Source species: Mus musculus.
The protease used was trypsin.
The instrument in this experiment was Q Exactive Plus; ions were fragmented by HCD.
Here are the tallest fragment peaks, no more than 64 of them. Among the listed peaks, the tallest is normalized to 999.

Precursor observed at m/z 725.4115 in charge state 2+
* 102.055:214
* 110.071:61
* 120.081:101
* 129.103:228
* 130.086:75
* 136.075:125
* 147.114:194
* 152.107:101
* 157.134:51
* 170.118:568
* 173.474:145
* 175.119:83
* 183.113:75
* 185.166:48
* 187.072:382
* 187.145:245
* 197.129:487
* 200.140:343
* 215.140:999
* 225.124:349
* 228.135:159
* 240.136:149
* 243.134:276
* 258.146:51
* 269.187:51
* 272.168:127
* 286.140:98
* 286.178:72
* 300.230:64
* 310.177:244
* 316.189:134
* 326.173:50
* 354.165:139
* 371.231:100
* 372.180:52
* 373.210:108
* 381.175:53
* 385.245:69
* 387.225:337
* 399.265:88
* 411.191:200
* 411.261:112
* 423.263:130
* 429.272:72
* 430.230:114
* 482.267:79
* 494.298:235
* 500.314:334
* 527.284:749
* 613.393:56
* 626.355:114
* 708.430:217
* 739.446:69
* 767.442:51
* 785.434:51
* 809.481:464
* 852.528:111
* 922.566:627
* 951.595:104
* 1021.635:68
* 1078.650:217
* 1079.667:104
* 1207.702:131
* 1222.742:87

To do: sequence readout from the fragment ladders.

The precursor m/z of 725.4115 at charge 2+ translates to a neutral mass of 1448.808 Da.

Beginning at water plus a proton (19.018), read the y ions from the C-terminus:
y1 147.114: +128.096 = K
y2 310.177: +163.063 = Y
y3 423.263: +113.086 = L/I
y4 494.298: +71.035 = A
y? 708.430: +214.132 = a gap that fits L/I + T (order open)
y? 809.481: +101.051 = T
y? 922.566: +113.085 = L/I
y? 1021.635: +99.069 = V
y? 1078.650: +57.015 = G
y? 1207.702: +129.052 = E
The gap from the last y ion to the whole peptide (MH+) is 242.11, which corresponds to a gap that fits E + L/I, or N + Q (order open)

b ladder, read from the N-terminal end, beginning with a proton (1.007):
b2 243.134: +242.127 = a gap that fits E + L/I, or K + N (order open)
b3 372.180: +129.046 = E

The steps fix [gap 242.127]EGVLT[gap 214.132]ALYK, where a mass stands for residues that they leave open. Any L could be I.

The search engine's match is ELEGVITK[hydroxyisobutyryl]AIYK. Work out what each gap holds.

EL accounts for the 242.127 gap (calc. 242.127).
K[hydroxyisobutyryl] accounts for the 214.132 gap (calc. 214.132).
The peptide's calculated mass is 1448.813 Da.

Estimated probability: 0.90
What each peak is: 102.055 = a1; 129.103 = y1-H2O; 130.086 = y1-NH3; 136.075 = immonium Y; 147.114 = y1; 187.072 = EG internal; 215.140 = a2; 225.124 = b2-H2O; 243.134 = b2; 286.140 = EGV internal; 286.178 = K[hydroxyisobutyryl]A internal; 310.177 = y2; 316.189 = TK[hydroxyisobutyryl] internal; 354.165 = b3-H2O; 371.231 = GVIT internal; 372.180 = b3; 387.225 = TK[hydroxyisobutyryl]A internal; 399.265 = K[hydroxyisobutyryl]AI internal; 411.191 = b4-H2O; 411.261 = ITK[hydroxyisobutyryl]-H2O internal; 423.263 = y3; 429.272 = ITK[hydroxyisobutyryl] internal; 494.298 = y4; 500.314 = ITK[hydroxyisobutyryl]A internal; 708.430 = y5; 809.481 = y6; 922.566 = y7; 1021.635 = y8; 1078.650 = y9; 1207.702 = y10